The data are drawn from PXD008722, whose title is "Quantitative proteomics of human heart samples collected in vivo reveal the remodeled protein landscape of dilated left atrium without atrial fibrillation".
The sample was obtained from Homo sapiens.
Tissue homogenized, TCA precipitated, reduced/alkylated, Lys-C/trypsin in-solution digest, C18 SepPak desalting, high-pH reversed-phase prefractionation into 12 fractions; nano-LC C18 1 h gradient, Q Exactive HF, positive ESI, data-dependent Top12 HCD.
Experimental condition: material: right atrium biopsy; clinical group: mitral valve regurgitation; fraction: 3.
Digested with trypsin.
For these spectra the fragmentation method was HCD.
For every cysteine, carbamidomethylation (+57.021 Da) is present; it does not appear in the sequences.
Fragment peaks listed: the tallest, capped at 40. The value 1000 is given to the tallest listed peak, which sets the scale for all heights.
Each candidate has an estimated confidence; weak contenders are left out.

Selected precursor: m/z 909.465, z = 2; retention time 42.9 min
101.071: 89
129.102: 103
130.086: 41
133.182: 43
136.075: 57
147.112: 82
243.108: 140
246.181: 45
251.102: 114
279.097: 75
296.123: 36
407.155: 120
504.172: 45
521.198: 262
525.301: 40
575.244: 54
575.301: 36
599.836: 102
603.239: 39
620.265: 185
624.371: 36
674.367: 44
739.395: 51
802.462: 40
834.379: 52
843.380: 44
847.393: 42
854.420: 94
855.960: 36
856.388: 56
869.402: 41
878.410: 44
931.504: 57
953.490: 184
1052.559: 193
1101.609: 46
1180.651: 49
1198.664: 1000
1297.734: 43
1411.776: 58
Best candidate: DYQNVPGIEKVDDVVK
Certainty: confident, 99%
Mods: none
Monoisotopic mass: 1816.9207 Da
Protein match: Small ribosomal subunit protein uS15m (MRPS15, P82914)
Position in protein: 75-90
Taxon: Homo sapiens
Observed mass: 1816.915 Da
Residues whose order the peaks leave open: D1-Y2, G7-I8, D12-V14
Annotated peaks:
101.071: 89 immonium Q
129.102: 103 y1-H2O
130.086: 41 y1-NH3
133.182: 43 unknown
136.075: 57 immonium Y
147.112: 82 y1
243.108: 140 int(QN)
246.181: 45 y2
251.102: 114 a2
279.097: 75 b2
296.123: 36 unknown
407.155: 120 b3
504.172: 45 b4-NH3
521.198: 262 b4
525.301: 40 int(PGIEK)
575.244: 54 unknown
575.301: 36 y5
599.836: 102 y11^2
603.239: 39 b5-NH3
620.265: 185 b5
624.371: 36 int(PGIEKV)
674.367: 44 y6
739.395: 51 unknown
802.462: 40 y7
834.379: 52 unknown
843.380: 44 unknown
847.393: 42 unknown
854.420: 94 unknown
855.960: 36 unknown
856.388: 56 unknown
869.402: 41 unknown
878.410: 44 unknown
931.504: 57 y8
953.490: 184 unknown
1052.559: 193 unknown
1101.609: 46 y10
1180.651: 49 y11-H2O
1198.664: 1000 y11
1297.734: 43 y12
1411.776: 58 y13